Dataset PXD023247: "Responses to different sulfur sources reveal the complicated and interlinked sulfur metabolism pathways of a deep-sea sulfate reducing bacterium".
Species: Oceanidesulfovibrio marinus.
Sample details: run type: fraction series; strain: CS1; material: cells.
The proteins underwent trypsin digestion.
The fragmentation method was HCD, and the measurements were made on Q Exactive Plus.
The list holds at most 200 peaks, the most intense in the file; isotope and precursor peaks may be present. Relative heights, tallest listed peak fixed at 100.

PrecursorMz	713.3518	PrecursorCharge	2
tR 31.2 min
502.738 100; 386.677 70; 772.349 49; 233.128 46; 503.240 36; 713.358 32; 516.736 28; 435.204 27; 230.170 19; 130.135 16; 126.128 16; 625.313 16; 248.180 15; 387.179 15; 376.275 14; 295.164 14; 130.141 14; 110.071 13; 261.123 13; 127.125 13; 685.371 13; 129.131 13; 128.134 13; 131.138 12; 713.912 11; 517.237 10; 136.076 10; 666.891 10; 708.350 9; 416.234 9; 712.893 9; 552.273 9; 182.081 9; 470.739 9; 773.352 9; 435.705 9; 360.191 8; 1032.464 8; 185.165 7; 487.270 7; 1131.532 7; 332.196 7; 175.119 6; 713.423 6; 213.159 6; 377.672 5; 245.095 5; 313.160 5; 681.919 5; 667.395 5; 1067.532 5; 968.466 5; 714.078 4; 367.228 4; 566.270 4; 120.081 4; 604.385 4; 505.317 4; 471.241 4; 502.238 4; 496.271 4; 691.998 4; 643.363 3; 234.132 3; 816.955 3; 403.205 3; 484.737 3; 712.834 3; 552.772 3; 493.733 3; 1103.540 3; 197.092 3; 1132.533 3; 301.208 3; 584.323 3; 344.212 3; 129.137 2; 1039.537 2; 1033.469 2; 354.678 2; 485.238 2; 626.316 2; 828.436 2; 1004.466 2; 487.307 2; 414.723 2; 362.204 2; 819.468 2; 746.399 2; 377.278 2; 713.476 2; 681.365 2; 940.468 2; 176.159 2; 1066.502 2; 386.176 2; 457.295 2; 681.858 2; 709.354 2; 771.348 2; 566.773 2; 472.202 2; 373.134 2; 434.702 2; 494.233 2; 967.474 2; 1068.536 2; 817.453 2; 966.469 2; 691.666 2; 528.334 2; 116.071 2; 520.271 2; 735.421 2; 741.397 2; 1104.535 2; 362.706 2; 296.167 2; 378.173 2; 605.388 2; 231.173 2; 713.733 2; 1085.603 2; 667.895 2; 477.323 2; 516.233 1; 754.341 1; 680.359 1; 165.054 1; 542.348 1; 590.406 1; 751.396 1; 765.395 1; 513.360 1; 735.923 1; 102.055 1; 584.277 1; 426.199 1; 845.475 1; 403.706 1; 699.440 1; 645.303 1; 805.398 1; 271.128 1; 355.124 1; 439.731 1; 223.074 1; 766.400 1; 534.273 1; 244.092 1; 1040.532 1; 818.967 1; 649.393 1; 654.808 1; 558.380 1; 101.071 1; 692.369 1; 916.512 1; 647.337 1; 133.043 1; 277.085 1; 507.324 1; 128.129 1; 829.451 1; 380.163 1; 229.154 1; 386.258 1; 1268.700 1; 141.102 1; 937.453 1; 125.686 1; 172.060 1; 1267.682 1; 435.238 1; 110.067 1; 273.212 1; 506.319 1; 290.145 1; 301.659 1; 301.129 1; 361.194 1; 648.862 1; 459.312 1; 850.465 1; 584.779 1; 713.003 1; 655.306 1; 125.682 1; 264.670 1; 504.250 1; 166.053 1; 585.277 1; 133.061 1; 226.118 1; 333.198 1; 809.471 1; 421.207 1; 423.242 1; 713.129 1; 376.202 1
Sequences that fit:
- (tmt)-HEEM(ox)PYVLY (secure, 99%)
Modified residues: a TMT 6/10/11-plex tag on the N-terminus and oxidation on M4
Elemental formula: C63[13C]4H97N12[15N]O19S
Theoretical neutral mass: 1424.6849 Da
Precursor mass error: +2.9 ppm
Intensity explained: 45%
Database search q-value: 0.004
Organism: Oceanidesulfovibrio marinus
Measured neutral mass: 1424.689 Da
Order taken from the database: none
Annotation:
* 102.055 = imm(E)
* 110.071 = imm(H)
* 126.128 = tag reporter
* 127.125 = tag reporter
* 128.129 = tag reporter
* 128.134 = tag reporter
* 129.131 = tag reporter
* 129.137 = tag reporter
* 130.135 = tag reporter
* 130.141 = tag reporter
* 131.138 = tag reporter
* 136.076 = imm(Y)
* 182.081 = y1
* 230.170 = whole tag
* 231.173 = whole tag 13C
* 295.164 = y2
* 296.167 = y2 13C
* 360.191 = int. PYV
* 361.194 = int. PYV 13C
* 367.228 = b1
* 377.672 = b4-18^2
* 378.173 = b4-18^2 13C
* 386.677 = b4^2
* 387.179 = b4^2 13C
* 426.199 = b5-18^2
* 435.204 = b5^2
* 435.705 = b5^2 13C
* 496.271 = b2
* 516.736 = b6^2
* 517.237 = b6^2 13C
* 566.270 = b7^2
* 566.773 = b7^2 13C
* 625.313 = b3
* 626.316 = b3 13C
* 708.350 = b4-64
* 709.354 = b4-64 13C
* 754.341 = b4-18
* 772.349 = b4
* 773.352 = b4 13C
* 805.398 = b5-64
* 968.466 = b6-64
* 1004.466 = a6
* 1032.464 = b6
* 1033.469 = b6 13C
* 1067.532 = b7-64
* 1068.536 = b7-64 13C
* 1103.540 = a7
* 1104.535 = a7 13C
* 1131.532 = b7
* 1132.533 = b7 13C